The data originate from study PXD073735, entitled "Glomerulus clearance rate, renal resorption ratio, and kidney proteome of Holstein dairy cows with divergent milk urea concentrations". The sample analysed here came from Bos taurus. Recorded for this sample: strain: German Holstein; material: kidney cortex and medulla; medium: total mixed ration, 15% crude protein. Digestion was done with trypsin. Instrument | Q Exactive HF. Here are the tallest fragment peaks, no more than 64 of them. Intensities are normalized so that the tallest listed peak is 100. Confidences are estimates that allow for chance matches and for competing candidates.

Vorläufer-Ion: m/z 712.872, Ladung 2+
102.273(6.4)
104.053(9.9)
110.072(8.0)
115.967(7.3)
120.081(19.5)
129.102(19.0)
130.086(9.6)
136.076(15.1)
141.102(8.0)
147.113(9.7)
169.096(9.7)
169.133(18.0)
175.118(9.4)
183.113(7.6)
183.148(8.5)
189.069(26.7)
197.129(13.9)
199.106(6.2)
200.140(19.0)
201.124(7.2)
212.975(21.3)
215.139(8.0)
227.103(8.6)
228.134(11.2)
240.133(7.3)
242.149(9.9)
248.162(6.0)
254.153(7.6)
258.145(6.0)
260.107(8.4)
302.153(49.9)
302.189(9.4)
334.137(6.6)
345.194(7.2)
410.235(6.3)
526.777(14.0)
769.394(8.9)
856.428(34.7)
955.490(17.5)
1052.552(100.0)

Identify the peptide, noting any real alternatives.
MGLAPVSGYNLFR
Match confidence: 0.99

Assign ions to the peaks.
1052.552	y9
302.153	b3
856.428	y7
189.069	b2
120.081	immonium F
200.140	int(NL-CO)
169.133	int(PV-CO)
955.490	y8
136.076	immonium Y
526.777	y9++
197.129	int(PV)
228.134	int(NL)
242.149	int(GLA)
104.053	immonium M
169.096	int(AP)
175.118	y1
769.394	y6
141.102	int(AP-CO)

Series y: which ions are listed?
y1, y6, y7, y8 and y9.